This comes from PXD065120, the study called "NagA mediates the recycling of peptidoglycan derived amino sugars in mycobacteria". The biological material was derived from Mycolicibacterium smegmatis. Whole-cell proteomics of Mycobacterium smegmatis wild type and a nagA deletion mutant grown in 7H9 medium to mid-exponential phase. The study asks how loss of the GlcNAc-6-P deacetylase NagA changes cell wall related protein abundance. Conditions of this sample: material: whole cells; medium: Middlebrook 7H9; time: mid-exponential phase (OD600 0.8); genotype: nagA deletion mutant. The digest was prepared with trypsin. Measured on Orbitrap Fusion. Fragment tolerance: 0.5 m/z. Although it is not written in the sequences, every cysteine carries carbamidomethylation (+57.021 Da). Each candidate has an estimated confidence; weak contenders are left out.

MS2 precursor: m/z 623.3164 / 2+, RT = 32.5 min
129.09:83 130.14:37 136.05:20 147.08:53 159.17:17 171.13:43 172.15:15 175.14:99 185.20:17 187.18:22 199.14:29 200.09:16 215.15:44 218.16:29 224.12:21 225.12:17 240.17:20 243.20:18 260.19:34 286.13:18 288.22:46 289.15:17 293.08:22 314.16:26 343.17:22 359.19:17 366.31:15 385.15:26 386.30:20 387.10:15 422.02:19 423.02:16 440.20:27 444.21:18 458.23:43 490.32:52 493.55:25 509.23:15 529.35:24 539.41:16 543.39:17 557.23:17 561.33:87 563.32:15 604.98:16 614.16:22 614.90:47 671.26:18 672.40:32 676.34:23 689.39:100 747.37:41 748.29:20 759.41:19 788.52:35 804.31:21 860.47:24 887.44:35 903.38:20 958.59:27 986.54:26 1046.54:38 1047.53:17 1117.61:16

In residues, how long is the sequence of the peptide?
12 residues in total.

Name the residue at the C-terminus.
Arginine (R).

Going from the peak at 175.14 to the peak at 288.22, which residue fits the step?
The interval measures 113.08 and matches leucine or isoleucine (L/I), residue mass 113.08.

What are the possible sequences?
AADEGLCALGLR
Confidence: 99%
Close rivals: none in contention

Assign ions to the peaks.
y(1) +R 175.14 | y(2) +L 288.22 | y(4) +LG 458.23 | y(5) +A 529.35 | y(6) +C 689.39 | b(5) 444.21 | b(6) +L 557.23 | b(8) +CA 788.52 | b(10) +LG 958.59 | b(3)-H2O 240.17 | b(6)-H2O 539.41 | a(4) 359.19 | parent-H2O++ 614.16

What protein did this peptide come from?
Dienelactone hydrolase family protein (MSMEG_5236, A0R2U5), residues 188 to 199.

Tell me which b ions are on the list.
b5, b6, b8 and b10.

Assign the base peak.
Ion: y(6). m/z: 689.39. Corresponds to the last 6 residues (CALGLR), charge 1+.

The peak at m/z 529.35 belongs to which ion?
m/z 529.35 is due to y(5), that is, the last 5 residues (ALGLR), charge 1+.